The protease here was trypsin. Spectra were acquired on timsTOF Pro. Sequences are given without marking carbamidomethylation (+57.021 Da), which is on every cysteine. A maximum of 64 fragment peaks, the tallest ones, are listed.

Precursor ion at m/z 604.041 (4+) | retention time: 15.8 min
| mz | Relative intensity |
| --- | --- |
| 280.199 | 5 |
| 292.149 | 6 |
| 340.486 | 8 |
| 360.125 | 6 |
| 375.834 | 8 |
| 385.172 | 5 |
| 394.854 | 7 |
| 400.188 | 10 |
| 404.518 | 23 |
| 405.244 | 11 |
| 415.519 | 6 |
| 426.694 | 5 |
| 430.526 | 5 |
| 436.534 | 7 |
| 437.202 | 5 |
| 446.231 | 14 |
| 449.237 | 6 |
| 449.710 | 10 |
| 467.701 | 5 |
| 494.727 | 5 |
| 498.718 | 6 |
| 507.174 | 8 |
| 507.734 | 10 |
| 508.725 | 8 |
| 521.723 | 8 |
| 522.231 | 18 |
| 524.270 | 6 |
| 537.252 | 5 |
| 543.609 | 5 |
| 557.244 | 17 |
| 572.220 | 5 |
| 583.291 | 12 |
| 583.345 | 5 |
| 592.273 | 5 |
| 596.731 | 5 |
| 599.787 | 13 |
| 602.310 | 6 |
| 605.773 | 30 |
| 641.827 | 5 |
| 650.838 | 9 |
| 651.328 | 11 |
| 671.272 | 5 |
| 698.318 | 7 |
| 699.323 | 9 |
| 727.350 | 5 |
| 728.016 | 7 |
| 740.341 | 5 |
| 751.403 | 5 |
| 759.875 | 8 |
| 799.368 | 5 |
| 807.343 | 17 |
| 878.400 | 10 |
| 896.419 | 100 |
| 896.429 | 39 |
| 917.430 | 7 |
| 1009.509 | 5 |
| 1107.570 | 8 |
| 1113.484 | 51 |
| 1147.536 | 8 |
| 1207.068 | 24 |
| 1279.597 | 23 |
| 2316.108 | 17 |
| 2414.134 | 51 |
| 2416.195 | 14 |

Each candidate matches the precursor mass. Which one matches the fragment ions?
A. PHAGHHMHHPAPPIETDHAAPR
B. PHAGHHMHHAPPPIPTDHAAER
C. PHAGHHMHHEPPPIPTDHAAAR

B
Matched b and y ion counts: 7 for A, 16 for B and 2 for C.

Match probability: 99%
Ions assigned: {"y5^2": 292.149, "y7^2": 400.188, "b12^3": 436.534, "y4": 446.231, "b9^2": 521.723, "int(PTDHA)": 522.231, "int(PIPTD)": 524.270, "b10^2": 557.244, "y5": 583.291, "p-NH3^4": 599.787, "y11^2": 602.310, "b11^2": 605.773, "y12-H2O^2": 641.827, "y12^2": 650.838, "y6": 698.318, "y7": 799.368, "y8-H2O": 878.400, "y8": 896.419, "y9": 1009.509, "b10": 1113.484, "p^2": 1207.068, "y21": 2316.108}